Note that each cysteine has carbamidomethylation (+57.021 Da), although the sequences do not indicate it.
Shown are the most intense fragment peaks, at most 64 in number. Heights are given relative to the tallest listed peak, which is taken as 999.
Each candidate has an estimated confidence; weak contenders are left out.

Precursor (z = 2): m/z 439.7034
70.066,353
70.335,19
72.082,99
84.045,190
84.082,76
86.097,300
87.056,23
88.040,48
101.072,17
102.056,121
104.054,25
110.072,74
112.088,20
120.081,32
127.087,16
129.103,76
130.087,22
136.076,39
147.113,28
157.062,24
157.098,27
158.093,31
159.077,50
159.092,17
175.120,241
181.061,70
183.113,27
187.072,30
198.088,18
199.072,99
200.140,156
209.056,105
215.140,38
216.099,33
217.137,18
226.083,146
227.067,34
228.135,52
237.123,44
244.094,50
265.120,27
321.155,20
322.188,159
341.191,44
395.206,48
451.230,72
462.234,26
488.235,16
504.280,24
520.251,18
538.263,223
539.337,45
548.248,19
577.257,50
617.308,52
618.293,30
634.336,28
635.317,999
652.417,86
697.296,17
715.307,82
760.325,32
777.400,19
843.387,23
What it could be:
#1 ENPSEFR (confidence 99%)
Formula: C37H55N11O14
Intensity explained: 56%
Bonds covered: 5 of 6
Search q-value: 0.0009
Protein: Anaerobic glycerol-3-phosphate dehydrogenase subunit B (glpB, A0A7H8UI39)
Residues: 167-173
Protein's organism: Enterobacter cloacae
Measured neutral mass: 877.392 Da
Annotation: [(175.12, "y(1)"), (322.19, "y(2)"), (451.23, "y(3)"), (538.26, "y(4)"), (635.32, "y(5)"), (244.09, "b(2)"), (158.09, "y(1)-NH3"), (520.25, "y(4)-H2O"), (617.31, "y(5)-H2O"), (618.29, "y(5)-NH3"), (226.08, "b(2)-H2O"), (227.07, "b(2)-NH3"), (102.06, "a(1)"), (216.10, "a(2)"), (70.07, "immonium P"), (84.05, "immonium E-H2O"), (87.06, "immonium N"), (112.09, "immonium R-NH3"), (120.08, "immonium F")]

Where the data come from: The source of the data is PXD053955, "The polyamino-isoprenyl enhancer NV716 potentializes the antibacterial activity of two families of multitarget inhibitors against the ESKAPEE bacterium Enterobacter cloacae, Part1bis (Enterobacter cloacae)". Origin (species): Enterobacter cloacae. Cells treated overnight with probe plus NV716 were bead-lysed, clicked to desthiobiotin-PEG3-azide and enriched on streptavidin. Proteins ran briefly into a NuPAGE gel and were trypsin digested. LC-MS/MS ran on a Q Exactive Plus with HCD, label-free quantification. The protease here was trypsin. Data acquired on Q Exactive Plus. The software merged each recognised isotope cluster into one peak at charge 1.